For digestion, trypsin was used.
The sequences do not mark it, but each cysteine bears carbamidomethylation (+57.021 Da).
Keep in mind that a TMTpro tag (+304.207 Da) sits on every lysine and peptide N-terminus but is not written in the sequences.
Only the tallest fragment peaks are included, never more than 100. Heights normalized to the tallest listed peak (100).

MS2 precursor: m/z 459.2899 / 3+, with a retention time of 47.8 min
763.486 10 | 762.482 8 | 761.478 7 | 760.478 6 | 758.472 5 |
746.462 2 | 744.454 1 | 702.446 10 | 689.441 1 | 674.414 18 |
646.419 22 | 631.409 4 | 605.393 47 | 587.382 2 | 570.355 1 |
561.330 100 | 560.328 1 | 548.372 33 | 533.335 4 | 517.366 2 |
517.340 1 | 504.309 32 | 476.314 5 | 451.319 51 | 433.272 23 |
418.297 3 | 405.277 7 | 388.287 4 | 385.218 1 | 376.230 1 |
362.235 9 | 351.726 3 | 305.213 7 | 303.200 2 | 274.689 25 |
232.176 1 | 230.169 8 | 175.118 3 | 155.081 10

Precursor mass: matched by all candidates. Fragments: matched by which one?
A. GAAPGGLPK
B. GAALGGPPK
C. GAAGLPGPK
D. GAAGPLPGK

C, sequence GAAGLPGPK. The b and y ion matches total 6 for A, 9 for B, 12 for C and 7 for D.

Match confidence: confident, 99%
Peak annotations: 155.081 [int(PG)], 274.689 [y2++], 303.200 [y3++], 305.213 [cleaved tag], 351.726 [y4++], 362.235 [b1], 405.277 [a2], 433.272 [b2], 451.319 [y1], 476.314 [a3], 504.309 [b3], 533.335 [a4], 548.372 [y2], 561.330 [b4], 587.382 [y3-H2O], 605.393 [y3], 646.419 [a5], 674.414 [b5], 702.446 [y4]